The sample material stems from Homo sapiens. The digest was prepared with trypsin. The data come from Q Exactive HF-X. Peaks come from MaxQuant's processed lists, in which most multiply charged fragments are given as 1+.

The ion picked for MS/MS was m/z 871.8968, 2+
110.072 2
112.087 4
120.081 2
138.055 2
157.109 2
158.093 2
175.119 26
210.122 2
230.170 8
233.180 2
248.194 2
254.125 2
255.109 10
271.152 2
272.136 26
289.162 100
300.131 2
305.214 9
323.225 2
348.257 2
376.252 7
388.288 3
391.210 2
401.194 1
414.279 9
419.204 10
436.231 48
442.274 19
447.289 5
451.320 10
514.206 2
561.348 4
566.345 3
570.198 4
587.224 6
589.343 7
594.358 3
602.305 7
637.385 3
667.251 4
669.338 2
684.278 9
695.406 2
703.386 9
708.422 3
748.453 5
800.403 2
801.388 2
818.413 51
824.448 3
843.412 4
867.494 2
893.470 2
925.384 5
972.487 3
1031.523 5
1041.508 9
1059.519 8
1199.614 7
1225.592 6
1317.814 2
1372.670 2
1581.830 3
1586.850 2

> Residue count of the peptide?
It has 12 residues.

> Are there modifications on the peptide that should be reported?
Yes - a TMTpro tag on the N-terminus and trioxidation on C9.

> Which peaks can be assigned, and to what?
mz,ion
175.119,y1
289.162,y2
436.231,y3
587.224,y4
684.278,y5
925.384,y8
442.274,b1
589.343,b2
703.386,b3
818.413,b4
972.487,b6
1059.519,b7
157.109,y1-H2O
158.093,y1-NH3
271.152,y2-H2O
272.136,y2-NH3
419.204,y3-NH3
570.198,y4-NH3
667.251,y5-NH3
800.403,b4-H2O
801.388,b4-NH3
1041.508,b7-H2O
414.279,a1
561.348,a2
1031.523,a7
110.072,imm H
112.087,imm R-NH3
120.081,imm F
305.214,tag ion

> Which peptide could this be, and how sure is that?
[TMTpro]-HFNDPGSPC[Trioxidation]FNR
P(correct): 90%